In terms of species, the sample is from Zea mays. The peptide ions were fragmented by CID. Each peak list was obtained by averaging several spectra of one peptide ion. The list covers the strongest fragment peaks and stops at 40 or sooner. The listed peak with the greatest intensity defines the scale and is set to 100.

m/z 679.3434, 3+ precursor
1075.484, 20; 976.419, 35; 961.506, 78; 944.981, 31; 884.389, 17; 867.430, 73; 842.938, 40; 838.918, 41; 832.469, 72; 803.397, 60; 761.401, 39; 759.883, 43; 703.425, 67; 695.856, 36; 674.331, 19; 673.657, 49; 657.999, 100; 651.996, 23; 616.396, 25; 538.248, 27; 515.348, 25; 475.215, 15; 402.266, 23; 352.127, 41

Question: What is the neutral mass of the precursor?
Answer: In daltons, 2035.008, from (m/z − 1.00728) × 3.

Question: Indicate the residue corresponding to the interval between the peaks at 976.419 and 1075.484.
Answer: gap=99.065; residue=valine (V); residue mass=99.068

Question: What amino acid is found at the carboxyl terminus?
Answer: Lysine, symbol K.

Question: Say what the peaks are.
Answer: 402.266 (y4), 515.348 (y5 +I), 616.396 (y6 +T), 703.425 (y7 +S), 832.469 (y8 +E), 961.506 (y9 +E), 761.401 (y15(2+)), 842.938 (y16(2+) +Y), 944.981 (y18(2+) +GF), 352.127 (b3 +M(+15.99)GF), 976.419 (b9), 1075.484 (b10 +V), 538.248 (b10(2+)), 657.999 (precursor-CH4SO(3+)), 673.657 (precursor-NH3(3+))

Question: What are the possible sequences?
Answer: M(+15.99)GFYPHAGVVEESTIAALK
Assignment confidence: 99%

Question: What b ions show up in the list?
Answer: b3, b9 and b10.

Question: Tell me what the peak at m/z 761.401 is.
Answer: m/z 761.401, ion y15(2+), the last 15 residues (PHAGVVEESTIAALK), charge 2+.

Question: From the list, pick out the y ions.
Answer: y4, y5, y6, y7, y8, y9, y15, y16 and y18.